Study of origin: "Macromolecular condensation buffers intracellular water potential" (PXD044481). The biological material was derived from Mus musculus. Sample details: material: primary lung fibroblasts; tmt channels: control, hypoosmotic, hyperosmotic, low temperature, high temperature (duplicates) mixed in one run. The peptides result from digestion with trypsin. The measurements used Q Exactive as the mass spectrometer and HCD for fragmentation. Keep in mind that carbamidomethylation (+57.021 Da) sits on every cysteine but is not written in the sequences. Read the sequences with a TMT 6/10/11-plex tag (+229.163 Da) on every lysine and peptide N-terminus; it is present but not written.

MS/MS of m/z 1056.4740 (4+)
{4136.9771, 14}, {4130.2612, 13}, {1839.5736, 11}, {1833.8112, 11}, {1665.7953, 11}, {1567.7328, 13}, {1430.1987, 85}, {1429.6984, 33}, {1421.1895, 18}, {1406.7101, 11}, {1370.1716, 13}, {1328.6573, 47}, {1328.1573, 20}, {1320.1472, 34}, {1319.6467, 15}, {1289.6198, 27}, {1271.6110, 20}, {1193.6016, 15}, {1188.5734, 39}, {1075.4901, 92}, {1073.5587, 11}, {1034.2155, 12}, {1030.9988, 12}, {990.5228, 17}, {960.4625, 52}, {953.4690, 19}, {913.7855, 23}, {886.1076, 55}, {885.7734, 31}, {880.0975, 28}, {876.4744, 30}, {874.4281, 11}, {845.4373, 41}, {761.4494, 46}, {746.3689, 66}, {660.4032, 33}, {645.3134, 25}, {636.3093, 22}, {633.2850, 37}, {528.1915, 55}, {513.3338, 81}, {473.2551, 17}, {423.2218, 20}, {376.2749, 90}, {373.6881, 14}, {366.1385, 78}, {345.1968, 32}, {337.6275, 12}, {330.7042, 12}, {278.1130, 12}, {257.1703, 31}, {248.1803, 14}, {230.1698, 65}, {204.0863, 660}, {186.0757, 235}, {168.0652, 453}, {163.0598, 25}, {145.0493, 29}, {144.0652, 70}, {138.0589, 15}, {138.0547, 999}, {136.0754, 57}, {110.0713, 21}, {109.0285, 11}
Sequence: DQCIVDDITYNVNDTFHK, glycosylated (about 1566 Da of glycan, composition uncertain), taking the precursor as the M+2 isotope peak
Confidence: probable
Measured neutral mass: 4221.867 Da
Peaks accounted for:
376.2749,y1 +K
513.3338,y2 +H
257.1703,y2^2
660.4032,y3 +F
330.7042,y3^2
761.4494,y4 +T
876.4744,y5 +D
990.5228,y6 +N
345.1968,b1 +D
473.2551,b2 +Q
633.2850,b3 +C
746.3689,b4 +I
845.4373,b5 +V
960.4625,b6 +D
1075.4901,b7 +D
1188.5734,b8 +I
1289.6198,b9 +T
1665.7953,b12 +YNV
1271.6110,b9-H2O
138.0547,oxonium HexNAc fragment
144.0652,oxonium HexNAc fragment
168.0652,oxonium HexNAc-2H2O
186.0757,oxonium HexNAc-H2O
204.0863,oxonium HexNAc
366.1385,oxonium HexHexNAc
528.1915,oxonium Hex2HexNAc
885.7734,Y0^3
953.4690,Y1^3
1328.1573,Y0^2
1429.6984,Y1^2
278.1130,int(YN)
110.0713,imm. H
136.0754,imm. Y
230.1698,whole tag
886.1076,Y0^3 M+1
1328.6573,Y0^2 M+1
1430.1987,Y1^2 M+1